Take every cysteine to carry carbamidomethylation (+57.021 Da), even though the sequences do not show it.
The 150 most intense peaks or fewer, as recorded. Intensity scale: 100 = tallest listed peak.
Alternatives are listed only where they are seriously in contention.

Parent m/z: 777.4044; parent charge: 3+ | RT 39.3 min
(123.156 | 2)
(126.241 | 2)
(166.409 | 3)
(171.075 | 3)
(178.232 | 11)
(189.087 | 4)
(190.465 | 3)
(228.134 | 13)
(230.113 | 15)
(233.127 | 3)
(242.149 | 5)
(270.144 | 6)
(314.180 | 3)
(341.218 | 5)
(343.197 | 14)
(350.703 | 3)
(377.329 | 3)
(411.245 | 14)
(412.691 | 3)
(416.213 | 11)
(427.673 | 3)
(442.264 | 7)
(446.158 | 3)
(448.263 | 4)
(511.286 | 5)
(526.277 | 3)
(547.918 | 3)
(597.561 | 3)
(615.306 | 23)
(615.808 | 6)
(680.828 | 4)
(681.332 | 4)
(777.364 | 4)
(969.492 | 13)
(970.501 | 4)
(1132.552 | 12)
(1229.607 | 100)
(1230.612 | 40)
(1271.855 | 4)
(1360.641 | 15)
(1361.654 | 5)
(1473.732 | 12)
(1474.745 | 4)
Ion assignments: 171.075 b2-H2O, 189.087 b2, 228.134 int(VQ), 230.113 int(TQ), 242.149 int(QL), 270.144 b3-H2O, 341.218 int(VQL), 343.197 int(TQL), 411.245 y3, 416.213 b4, 442.264 int(TVQL), 511.286 b5-H2O, 526.277 y4, 615.306 y10^2, 615.808 y10^2 iso1, 680.828 y11^2, 681.332 y11^2 iso1, 969.492 y8, 970.501 y8 iso1, 1132.552 y9, 1229.607 y10, 1230.612 y10 iso1, 1360.641 y11, 1361.654 y11 iso1, 1473.732 y12, 1474.745 y12 iso1
First choice: STVQLVTQLMPYGCLLDHVR [fairly high]
Molecular formula: C102H168N28O30S2 | Mass error: -0.4 ppm | Share of listed intensity explained: 85% | Bond coverage: 9 of 19 | Source protein: Receptor tyrosine-protein kinase erbB-2 (ERBB2, P04626) | Species: Homo sapiens | Specificity: one end was not made by the enzyme

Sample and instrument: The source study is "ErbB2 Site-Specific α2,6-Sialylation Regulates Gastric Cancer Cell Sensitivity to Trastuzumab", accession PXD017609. The material is from Homo sapiens. Sample details: material: ErbB2 immunoprecipitate, gel band. The proteins had been digested by trypsin. These are HCD spectra acquired on Orbitrap Fusion.